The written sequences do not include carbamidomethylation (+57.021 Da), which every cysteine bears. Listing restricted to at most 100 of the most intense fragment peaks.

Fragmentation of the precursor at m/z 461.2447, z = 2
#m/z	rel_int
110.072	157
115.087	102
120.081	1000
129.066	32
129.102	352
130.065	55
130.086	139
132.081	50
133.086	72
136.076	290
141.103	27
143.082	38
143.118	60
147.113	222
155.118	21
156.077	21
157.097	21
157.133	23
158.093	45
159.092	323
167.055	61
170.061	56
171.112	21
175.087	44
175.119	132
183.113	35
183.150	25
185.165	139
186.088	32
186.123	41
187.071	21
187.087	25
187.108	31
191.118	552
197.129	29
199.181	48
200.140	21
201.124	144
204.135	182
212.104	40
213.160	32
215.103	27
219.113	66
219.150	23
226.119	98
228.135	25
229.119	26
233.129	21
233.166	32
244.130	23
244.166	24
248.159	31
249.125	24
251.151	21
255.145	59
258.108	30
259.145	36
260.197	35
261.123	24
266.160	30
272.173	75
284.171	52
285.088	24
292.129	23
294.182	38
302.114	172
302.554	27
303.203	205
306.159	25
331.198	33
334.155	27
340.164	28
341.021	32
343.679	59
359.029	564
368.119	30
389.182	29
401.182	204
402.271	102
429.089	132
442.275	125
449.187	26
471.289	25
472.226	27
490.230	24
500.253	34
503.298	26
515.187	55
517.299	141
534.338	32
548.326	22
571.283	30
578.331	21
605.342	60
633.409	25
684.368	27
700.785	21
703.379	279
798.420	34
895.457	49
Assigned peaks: 147.113 (y1 +K), 204.135 (y2 +G), 303.203 (y3 +V), 402.271 (y4 +V), 517.299 (y5 +D), 703.379 (y6 +W), 219.113 (b2 +AF), 129.102 (y1-H2O), 130.086 (y1-NH3), 186.123 (y2-H2O), 187.108 (y2-NH3), 343.679 (y6-NH3^2+), 191.118 (a2), 401.182 (internal WDV), 500.253 (internal WDVV), 120.081 (imm. F), 159.092 (imm. W)
Proposed sequence: AFWDVVGK (99%)
Elemental formula: C45H64N10O11; Calculated monoisotopic mass: 920.4756 Da; Cleavages seen: 6 of 7; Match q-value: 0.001; From protein: Alpha-tubulin N-acetyltransferase (GEV33_014148, A0A8J6LD91); Taxon: Tenebrio molitor; Neutral mass: 920.475 Da; Order taken from the database: A1-F2

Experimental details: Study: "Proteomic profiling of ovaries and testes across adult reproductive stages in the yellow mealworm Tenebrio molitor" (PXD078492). The biological material was derived from Tenebrio molitor. Gonad proteins digested to peptides; EASY-nLC 1200 with C18 trap and 15 cm analytical column, 120-min gradient, Q Exactive HF, data-dependent acquisition. Conditions of this sample: material: ovary; time: 1 days post-eclosion. Proteins were proteolysed with trypsin. The mass spectrometer used was Q Exactive HF, with HCD as the fragmentation method.